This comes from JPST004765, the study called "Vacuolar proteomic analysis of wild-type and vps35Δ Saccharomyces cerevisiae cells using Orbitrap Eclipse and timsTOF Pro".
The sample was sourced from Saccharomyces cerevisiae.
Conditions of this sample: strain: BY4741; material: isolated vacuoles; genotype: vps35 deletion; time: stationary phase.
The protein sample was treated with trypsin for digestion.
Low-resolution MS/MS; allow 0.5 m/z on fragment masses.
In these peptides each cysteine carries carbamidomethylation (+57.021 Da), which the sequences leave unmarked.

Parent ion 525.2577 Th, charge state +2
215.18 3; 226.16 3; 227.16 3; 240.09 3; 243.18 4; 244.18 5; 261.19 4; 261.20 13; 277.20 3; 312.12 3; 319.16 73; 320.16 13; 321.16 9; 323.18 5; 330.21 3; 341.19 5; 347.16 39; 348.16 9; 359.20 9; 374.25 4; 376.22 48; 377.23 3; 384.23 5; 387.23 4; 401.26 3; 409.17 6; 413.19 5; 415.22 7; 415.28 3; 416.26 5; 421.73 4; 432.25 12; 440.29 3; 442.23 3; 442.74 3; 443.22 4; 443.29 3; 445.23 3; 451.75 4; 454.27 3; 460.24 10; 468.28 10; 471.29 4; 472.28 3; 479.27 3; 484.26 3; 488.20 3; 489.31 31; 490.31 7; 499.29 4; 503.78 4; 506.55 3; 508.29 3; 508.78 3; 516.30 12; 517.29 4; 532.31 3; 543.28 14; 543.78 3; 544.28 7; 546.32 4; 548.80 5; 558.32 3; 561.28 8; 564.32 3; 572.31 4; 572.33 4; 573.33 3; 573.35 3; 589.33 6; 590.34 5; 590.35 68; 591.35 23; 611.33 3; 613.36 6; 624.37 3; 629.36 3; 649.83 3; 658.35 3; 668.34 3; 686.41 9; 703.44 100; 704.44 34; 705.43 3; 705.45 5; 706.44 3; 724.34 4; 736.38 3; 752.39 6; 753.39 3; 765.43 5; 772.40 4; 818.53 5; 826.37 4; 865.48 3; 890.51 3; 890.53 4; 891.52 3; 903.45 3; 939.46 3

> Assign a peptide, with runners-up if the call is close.
CWITIDNK
Reliability: 99%

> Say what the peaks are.
243.18 y2-H2O, 244.18 y2-NH3, 261.20 y2, 319.16 a2, 347.16 b2, 359.20 y3-NH3, 376.22 y3, 377.23 y3+i, 432.25 a3, 442.23 b3-H2O, 460.24 b3, 471.29 y4-H2O, 489.31 y4, 490.31 y4+i, 516.30 precursor-H2O^2, 543.28 b4-H2O, 561.28 b4, 572.33 y5-H2O, 590.35 y5, 591.35 y5+i, 686.41 y6-NH3, 703.44 y6, 704.44 y6+i, 903.45 b7

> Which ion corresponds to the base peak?
The ion y6 accounts for m/z 703.44: the last 6 residues (ITIDNK), charge 1+.

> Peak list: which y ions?
y2, y3, y4, y5 and y6.

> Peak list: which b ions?
b2, b3, b4 and b7.